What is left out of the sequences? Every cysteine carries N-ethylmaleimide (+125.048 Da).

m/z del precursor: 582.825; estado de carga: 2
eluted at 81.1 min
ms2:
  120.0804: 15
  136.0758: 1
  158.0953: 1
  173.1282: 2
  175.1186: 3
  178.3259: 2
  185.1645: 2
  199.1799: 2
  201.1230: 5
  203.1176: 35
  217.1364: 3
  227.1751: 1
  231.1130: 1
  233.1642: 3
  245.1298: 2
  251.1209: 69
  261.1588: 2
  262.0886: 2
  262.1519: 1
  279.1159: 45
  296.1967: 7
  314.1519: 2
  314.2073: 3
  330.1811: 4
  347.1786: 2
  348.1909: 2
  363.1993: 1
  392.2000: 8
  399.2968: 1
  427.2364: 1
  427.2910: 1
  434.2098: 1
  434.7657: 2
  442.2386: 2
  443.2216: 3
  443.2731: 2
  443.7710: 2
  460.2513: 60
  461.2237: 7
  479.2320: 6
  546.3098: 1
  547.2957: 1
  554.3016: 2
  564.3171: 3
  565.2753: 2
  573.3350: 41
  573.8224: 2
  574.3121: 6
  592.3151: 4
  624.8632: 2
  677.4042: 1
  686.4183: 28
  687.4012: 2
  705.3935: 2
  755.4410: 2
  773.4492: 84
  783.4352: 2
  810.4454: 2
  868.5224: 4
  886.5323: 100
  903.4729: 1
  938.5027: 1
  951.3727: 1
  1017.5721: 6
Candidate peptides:
1. FMLSLLPTSR | very strong
Calculated monoisotopic mass: 1163.6373 Da
Share of listed intensity explained: 87%
Bond coverage: 9 of 9
Observed mass: 1163.635 Da
Residues the ladder does not order: none
Labelled peaks: y8 = 886.5323; y7 = 773.4492; a2 = 251.1209; y4 = 460.2513; b2 = 279.1159; y5 = 573.3350; y6 = 686.4183; imm. F = 120.0804; b3 = 392.2000; b4-H2O = 461.2237; int(LSL-H2O) = 296.1967; parent-NH3(2+) = 574.3121; y9 = 1017.5721; b4 = 479.2320; int(LS) = 201.1230; y8-H2O = 868.5224; b5 = 592.3151; a5 = 564.3171; int(LSL) = 314.2073; int(ML-CO) = 217.1364; y1 = 175.1186; y4-NH3 = 443.2216; int(LL-CO) = 199.1799; y8(2+) = 443.7710; parent-H2O(2+) = 573.8224; int(ML) = 245.1298; int(LS-CO) = 173.1282; y7-H2O = 755.4410; y8-H2O(2+) = 434.7657; y4-H2O = 442.2386; b6 = 705.3935; int(LL) = 227.1751; y2 = 262.1519; int(LSLL) = 427.2910; y3 = 363.1993; a6 = 677.4042

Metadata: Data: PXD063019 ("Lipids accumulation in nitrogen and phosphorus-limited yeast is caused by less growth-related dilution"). The study covers Yarrowia lipolytica and Rhodotorula toruloides. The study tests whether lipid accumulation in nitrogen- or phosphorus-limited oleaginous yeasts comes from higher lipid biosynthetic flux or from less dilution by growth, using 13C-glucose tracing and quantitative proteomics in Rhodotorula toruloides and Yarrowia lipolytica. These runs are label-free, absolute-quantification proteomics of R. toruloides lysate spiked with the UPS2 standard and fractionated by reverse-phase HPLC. Conditions of this sample: strain: IFO0880; material: cells; method: label-free data-dependent acquisition, Orbitrap Fusion Lumos. Digestion was done with trypsin. Ions fragmented via HCD.